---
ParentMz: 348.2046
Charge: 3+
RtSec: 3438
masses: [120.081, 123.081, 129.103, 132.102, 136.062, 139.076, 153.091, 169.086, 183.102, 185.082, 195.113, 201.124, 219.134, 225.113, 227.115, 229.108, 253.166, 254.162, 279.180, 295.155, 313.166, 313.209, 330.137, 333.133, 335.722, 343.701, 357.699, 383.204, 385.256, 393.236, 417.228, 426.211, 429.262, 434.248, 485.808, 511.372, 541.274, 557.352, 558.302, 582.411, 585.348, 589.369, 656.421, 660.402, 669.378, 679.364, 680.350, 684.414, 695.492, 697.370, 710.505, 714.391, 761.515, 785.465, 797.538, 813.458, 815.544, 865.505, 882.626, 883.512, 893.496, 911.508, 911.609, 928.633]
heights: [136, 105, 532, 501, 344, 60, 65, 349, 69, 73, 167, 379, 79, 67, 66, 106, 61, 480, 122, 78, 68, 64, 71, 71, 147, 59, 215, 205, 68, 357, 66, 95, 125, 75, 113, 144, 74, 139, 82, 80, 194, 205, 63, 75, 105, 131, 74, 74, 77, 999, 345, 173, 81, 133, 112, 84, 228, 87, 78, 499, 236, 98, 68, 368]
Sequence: RPEASRITL (99%)
Theoretical neutral mass: 1041.5931 Da
Explained intensity: 35%
Protein match: von Willebrand factor (VWF, P04275)
Residues: 1374-1382
Neutral mass: 1041.592 Da
Explained peaks: y1 132.102; b3-H2O++ 183.102; b2 254.162; b3 383.204; b5 541.274; y5 589.369; y6 660.402; a6 669.378; b6-H2O 679.364; b6-NH3 680.350; b6 697.370; a8 883.512; b8-H2O 893.496; b8 911.508

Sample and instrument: The analysed material came from Homo sapiens. Recorded for this sample: material: lung tumor tissue; clinical group: non-small cell lung carcinoma; extract: MHC class I immunoprecipitation (W6/32), eluted peptides. Digestion: none; peptides measured without protease treatment. Measurements were performed with orbitrap as the instrument.